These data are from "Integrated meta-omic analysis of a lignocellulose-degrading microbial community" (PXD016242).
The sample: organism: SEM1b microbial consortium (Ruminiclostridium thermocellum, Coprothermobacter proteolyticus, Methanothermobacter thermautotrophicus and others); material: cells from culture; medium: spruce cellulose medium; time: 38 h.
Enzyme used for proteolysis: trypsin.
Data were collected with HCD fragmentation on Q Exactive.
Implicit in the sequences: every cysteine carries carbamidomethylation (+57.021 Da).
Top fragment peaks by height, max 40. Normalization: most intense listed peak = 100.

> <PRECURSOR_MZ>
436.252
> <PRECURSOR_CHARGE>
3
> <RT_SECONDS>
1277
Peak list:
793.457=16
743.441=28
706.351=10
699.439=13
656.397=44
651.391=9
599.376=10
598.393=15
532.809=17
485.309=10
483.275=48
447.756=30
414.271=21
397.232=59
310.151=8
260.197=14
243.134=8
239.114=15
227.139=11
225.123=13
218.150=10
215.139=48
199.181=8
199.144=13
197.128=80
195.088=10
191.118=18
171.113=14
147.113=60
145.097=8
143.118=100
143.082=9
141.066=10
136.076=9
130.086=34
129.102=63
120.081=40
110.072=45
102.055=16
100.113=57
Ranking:
1. ELVATHGPELLK 99%
Modified residues: none; Theoretical neutral mass: 1305.7293 Da; Explained intensity: 64%; Backbone bonds with an ion: 8 of 11; From protein: Homoserine dehydrogenase (Cthe_1376, A3DF79); Residues: 101-112
Assignments: 102.055 -> a1; 110.072 -> immonium H; 129.102 -> y1-H2O; 130.086 -> y1-NH3; 143.118 -> VA-CO internal; 147.113 -> y1; 171.113 -> VA internal; 195.088 -> HG internal; 215.139 -> a2; 225.123 -> b2-H2O; 239.114 -> TH internal; 243.134 -> b2; 260.197 -> y2; 310.151 -> ATH internal; 397.232 -> y7++; 447.756 -> y8++; 483.275 -> y9++; 532.809 -> y10++; 599.376 -> y5; 656.397 -> y6; 793.457 -> y7